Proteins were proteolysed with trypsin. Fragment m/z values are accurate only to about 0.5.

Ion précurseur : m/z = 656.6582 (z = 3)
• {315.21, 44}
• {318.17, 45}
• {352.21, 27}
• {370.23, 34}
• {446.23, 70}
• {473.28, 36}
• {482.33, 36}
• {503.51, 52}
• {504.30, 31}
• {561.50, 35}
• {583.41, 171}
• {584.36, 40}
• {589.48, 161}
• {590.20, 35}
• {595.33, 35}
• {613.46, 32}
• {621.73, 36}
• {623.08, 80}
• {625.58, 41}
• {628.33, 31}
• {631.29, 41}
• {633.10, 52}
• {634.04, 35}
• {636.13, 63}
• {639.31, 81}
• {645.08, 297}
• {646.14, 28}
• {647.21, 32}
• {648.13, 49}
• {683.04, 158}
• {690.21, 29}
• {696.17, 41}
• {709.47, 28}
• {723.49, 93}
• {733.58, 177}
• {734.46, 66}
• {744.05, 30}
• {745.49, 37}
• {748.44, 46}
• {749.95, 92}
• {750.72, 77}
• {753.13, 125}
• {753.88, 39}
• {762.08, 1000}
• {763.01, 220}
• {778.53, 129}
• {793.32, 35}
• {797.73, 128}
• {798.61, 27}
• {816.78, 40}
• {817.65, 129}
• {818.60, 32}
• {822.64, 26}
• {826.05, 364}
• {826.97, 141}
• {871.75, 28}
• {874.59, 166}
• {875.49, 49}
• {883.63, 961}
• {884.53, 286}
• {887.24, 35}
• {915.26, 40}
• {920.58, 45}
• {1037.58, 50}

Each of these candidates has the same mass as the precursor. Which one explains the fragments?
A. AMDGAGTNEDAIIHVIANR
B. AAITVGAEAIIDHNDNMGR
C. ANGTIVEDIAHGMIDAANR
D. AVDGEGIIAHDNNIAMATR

Answer: A, AMDGAGTNEDAIIHVIANR.

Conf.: 0.99
Peaks accounted for: 473.28 y_4 | 709.47 y_6 | 822.64 y_7 | 561.50 y_10++ | 683.04 y_12++ | 733.58 y_13++ | 762.08 y_14++ | 797.73 y_15++ | 826.05 y_16++ | 883.63 y_17++ | 589.48 y_17+++ | 318.17 b_3 | 446.23 b_5 | 748.44 b_15++ | 753.13 y_14-H2O++ | 874.59 y_17-H2O++